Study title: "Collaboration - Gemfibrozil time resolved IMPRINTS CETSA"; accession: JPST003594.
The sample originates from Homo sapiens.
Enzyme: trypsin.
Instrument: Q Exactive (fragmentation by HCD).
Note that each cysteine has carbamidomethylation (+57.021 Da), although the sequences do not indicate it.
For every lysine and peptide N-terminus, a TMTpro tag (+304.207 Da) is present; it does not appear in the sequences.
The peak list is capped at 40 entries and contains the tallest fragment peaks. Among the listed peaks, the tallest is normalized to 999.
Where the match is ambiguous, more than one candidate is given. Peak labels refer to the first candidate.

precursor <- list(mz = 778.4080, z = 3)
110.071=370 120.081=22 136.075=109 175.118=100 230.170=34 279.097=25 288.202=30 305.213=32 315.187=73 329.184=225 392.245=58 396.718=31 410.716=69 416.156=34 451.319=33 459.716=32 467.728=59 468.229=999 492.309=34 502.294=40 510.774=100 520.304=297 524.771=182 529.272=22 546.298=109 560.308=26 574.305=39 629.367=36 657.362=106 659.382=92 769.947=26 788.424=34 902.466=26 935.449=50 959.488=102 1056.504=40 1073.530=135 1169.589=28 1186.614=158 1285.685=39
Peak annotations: 175.118 is y1 +R, 288.202 is y2 +I, 546.298 is y6, 659.382 is y7 +I, 788.424 is y8 +E, 902.466 is y9 +N, 959.488 is y10 +G, 1073.530 is y11 +N, 1186.614 is y12 +L, 1285.685 is y13 +V, 392.245 is b1 +S, 520.304 is b2 +Q, 657.362 is b3 +H, 329.184 is b3^2, 410.716 is b4^2 +Y, 935.449 is b5 +D, 468.229 is b5^2, 524.771 is b6^2 +L, 574.305 is b7^2 +V, 529.272 is y6-NH3, 1056.504 is y11-NH3, 1169.589 is y12-NH3, 502.294 is b2-H2O, 459.716 is b5-NH3^2, 492.309 is a2, 629.367 is a3, 279.097 is int. YD, 416.156 is int. HYD, 110.071 is imm H, 136.075 is imm Y, 305.213 is tag ion
Candidates, best first:
1. SQHYDLVLNGNEIGGGSIR, very high, 99%
Modifications: only the fixed ones | Formula: C94[13C]7H162N28[15N]2O33 | Bonds covered: 15 of 18 | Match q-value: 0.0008 | Source protein: Aspartate--tRNA ligase, mitochondrial (DARS2, Q6PI48) | Residues the ladder does not order: G14-S17